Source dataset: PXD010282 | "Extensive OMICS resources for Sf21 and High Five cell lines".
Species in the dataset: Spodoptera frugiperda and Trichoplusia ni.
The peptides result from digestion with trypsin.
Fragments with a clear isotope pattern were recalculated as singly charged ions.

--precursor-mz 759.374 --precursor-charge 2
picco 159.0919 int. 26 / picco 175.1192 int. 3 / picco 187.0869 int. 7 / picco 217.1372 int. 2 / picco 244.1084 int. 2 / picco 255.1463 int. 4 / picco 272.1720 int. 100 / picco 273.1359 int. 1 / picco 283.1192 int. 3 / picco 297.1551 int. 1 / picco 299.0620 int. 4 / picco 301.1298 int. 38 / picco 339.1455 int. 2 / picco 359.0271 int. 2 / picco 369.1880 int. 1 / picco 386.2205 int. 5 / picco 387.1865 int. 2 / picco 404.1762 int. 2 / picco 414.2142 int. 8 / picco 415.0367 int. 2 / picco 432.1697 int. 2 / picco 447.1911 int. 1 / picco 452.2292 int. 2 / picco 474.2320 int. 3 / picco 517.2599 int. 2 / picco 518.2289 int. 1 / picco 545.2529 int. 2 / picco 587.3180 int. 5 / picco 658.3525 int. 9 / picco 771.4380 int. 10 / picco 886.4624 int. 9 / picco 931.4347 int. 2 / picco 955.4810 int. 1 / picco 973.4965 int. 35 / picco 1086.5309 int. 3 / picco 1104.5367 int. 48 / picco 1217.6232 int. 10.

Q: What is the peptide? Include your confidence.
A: GGWIMSDLAISDPR (confidence 99%)

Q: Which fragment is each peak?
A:
ion	m/z
y1	175.12
y2	272.17
y4	474.23
y5	587.32
y6	658.35
y7	771.44
y7++	386.22
y8	886.46
y9	973.50
y10	1104.54
y11	1217.62
b3	301.13
b4	414.21
b5	545.25
b9	931.43
y2-NH3	255.15
y3-H2O	369.19
y9-H2O	955.48
y10-H2O	1086.53
b3-H2O	283.12
a3	273.14
a5	517.26
GW internal	244.11
SDLA internal	387.19
IMSD internal	447.19
Imm-W	159.09

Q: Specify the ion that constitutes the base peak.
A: The ion y2 accounts for m/z 272.1720: the last 2 residues (PR), charge 1+.

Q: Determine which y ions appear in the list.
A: y1, y2, y4, y5, y6, y7, y8, y9, y10 and y11.

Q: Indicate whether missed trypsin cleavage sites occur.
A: No, none.